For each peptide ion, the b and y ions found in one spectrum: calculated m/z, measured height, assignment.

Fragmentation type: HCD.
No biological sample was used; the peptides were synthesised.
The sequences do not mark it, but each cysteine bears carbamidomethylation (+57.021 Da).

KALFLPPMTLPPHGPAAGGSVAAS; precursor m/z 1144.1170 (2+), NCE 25
313.223	4	b3
460.292	11	b4
573.376	100	b5
670.429	7	b6
787.394	4	y10
844.416	8	y11
857.933	27	y19²⁺
870.487	3	b17²⁺
898.522	3	b8
898.998	3	b18²⁺
927.508	2	b19²⁺
971.024	5	b20²⁺
999.570	3	b9
1020.559	16	b21²⁺
1044.551	3	y22²⁺
1056.077	15	b22²⁺
1078.528	3	y13
1080.070	2	y23²⁺
1091.596	34	b23²⁺
1112.654	21	b10
1175.580	29	y14
1288.664	2	y15
1714.858	3	y19

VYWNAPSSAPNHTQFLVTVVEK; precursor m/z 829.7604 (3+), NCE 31
147.113	35	y1
263.139	20	b2
276.155	37	y2
375.224	36	y3
449.218	7	b3
474.292	11	y4
563.261	7	b4
575.340	24	y5
634.298	17	b5
650.867	6	y11²⁺
674.408	11	y6
756.414	27	y13²⁺
791.933	7	y14²⁺
835.449	10	y15²⁺
878.965	5	y16²⁺
907.436	6	b16²⁺
927.491	100	y17²⁺
934.561	7	y8
963.010	20	y18²⁺
1020.031	13	y19²⁺
1062.619	9	y9
1113.071	7	y20²⁺
1163.667	7	y10
1511.822	11	y13

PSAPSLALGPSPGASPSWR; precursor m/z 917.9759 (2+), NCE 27
175.119	4	y1
185.092	3	b2
256.129	8	b3
353.182	2	b4
361.198	1	y2
440.214	3	b5
448.230	1	y3
545.283	11	y4
549.770	1	y11²⁺
553.298	9	b6
606.312	13	y12²⁺
624.335	17	b7
632.315	8	y5
641.831	1	y13²⁺
698.373	1	y14²⁺
703.352	2	y6
737.419	17	b8
760.374	2	y7
790.415	41	y16²⁺
794.441	11	b9
825.934	13	y17²⁺
857.426	23	y8
869.450	1	y18²⁺
891.493	1	b10
944.458	3	y9
978.525	5	b11
1041.511	57	y10
1098.533	100	y11
1203.637	3	b14
1211.617	45	y12
1282.654	32	y13
1290.669	4	b15
1395.738	6	y14
1482.770	4	y15
1579.823	13	y16
1650.860	2	y17
1660.833	1	b18

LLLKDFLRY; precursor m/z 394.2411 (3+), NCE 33
182.081	6	y1
227.175	6	b2
338.182	12	y2
340.259	5	b3
421.232	24	y6²⁺
451.266	20	y3
598.335	63	y4
713.362	100	y5
841.457	29	y6

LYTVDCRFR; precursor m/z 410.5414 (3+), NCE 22
175.119	1	y1
277.155	6	b2
319.663	16	y4²⁺
322.187	1	y2
377.177	2	y5²⁺
378.202	1	b3
426.711	4	y6²⁺
477.235	100	y7²⁺
478.288	1	y3
558.766	48	y8²⁺
592.298	1	b5
638.319	1	y4
753.346	1	y5

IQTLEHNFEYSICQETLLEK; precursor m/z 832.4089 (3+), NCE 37
147.113	62	y1
242.150	100	b2
276.155	62	y2
343.198	28	b3
389.239	83	y3
418.717	12	b7²⁺
502.324	44	y4
585.324	12	b5
603.371	47	y5
722.383	31	b6
732.414	43	y6
836.426	30	b7
860.472	34	y7
983.495	32	b8
1020.503	73	y8
1112.537	49	b9
1133.587	17	y9
1220.619	17	y10
1275.600	16	b10
1362.632	11	b11

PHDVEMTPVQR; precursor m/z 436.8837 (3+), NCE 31
175.119	13	y1
235.119	12	b2
250.153	43	y4²⁺
289.632	2	b5²⁺
300.677	3	y5²⁺
303.178	10	y2
350.146	12	b3
355.152	3	b6²⁺
402.246	17	y3
405.676	3	b7²⁺
449.214	10	b4
499.299	100	y4
578.257	33	b5
600.346	8	y5
709.297	16	b6
731.387	2	y6

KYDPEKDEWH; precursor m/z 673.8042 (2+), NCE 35
156.077	100	y1
292.166	8	b2
342.156	18	y2
407.193	37	b3
422.185	1	y6²⁺
470.712	17	y7²⁺
471.199	13	y3
528.225	5	y8²⁺
586.226	11	y4
596.269	1	b9²⁺
609.757	3	y9²⁺
633.288	4	b5
714.321	16	y5
761.383	3	b6
843.363	4	y6
876.410	3	b7
940.416	49	y7
1005.452	5	b8
1055.443	10	y8
1191.532	8	b9
1218.506	4	y9

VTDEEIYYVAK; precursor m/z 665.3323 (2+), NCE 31
147.113	26	y1
201.123	100	b2
218.150	14	y2
316.150	6	b3
317.218	16	y3
445.193	8	b4
574.235	7	b5
615.798	10	y10²⁺
643.345	47	y5
687.320	12	b6
756.429	36	y6
850.383	12	b7
885.472	28	y7
1014.514	29	y8
1129.541	80	y9
1230.589	36	y10

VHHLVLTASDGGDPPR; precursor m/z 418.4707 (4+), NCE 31
175.119	23	y1
185.116	28	y3²⁺
237.135	5	b2
242.629	1	y4²⁺
272.172	27	y2
293.677	2	b5²⁺
350.219	7	b6²⁺
369.224	100	y3
374.194	11	b3
400.742	15	b7²⁺
436.261	8	b8²⁺
479.777	4	b9²⁺
484.251	4	y4
487.278	11	b4
541.273	4	y5
565.801	1	b11²⁺
586.346	14	b5
598.294	5	y6
699.430	11	b6
713.321	1	y7
800.478	2	b7